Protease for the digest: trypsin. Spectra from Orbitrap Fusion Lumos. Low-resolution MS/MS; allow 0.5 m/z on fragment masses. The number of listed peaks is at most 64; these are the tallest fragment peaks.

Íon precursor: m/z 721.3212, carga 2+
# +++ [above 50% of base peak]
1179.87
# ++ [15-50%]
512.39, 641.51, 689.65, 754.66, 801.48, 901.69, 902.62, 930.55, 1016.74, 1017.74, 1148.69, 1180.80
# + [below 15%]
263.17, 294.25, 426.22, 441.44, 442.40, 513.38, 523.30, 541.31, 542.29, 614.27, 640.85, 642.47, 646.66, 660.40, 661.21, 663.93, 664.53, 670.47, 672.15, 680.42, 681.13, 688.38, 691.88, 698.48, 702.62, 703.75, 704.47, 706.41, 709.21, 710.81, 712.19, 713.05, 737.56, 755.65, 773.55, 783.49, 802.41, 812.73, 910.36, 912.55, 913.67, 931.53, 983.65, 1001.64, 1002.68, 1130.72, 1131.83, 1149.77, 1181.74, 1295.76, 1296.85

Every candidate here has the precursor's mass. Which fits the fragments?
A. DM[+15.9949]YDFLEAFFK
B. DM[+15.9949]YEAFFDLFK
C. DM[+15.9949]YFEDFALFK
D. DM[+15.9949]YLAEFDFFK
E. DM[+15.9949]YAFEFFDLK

Which one? A, DM[+15.9949]YDFLEAFFK. Looking at matched b and y ions, we get 18 for A, 9 for B, 9 for C, 11 for D and 7 for E.

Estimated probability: 0.99
Assignments:
- y9, 1179.87
- y8, 1016.74
- y9 M+1, 1180.80
- y7, 901.69
- y5, 641.51
- y6, 754.66
- y4, 512.39
- b9, 1148.69
- b7, 930.55
- y8 M+1, 1017.74
- b6, 801.48
- y7 M+1, 902.62
- b8, 1001.64
- b5, 688.38
- y3, 441.44
- b2, 263.17
- b4, 541.31
- y6 M+1, 755.65
- b9 M+1, 1149.77
- y5 M+1, 642.47
- b3, 426.22
- b10, 1295.76
- y2, 294.25
- b7 M+1, 931.53
- b8 M+1, 1002.68
- a5, 660.40
- b6 M+1, 802.41
- b5-H2O, 670.47
- b7-H2O, 912.55
- b10 M+1, 1296.85
- b9-H2O, 1130.72
- b7-H2O M+1, 913.67
- b9-H2O M+1, 1131.83
- y6-NH3, 737.56
- y3 M+1, 442.40
- a6, 773.55
- b4 M+1, 542.29
- b4-H2O, 523.30
- b6-H2O, 783.49
- b8-H2O, 983.65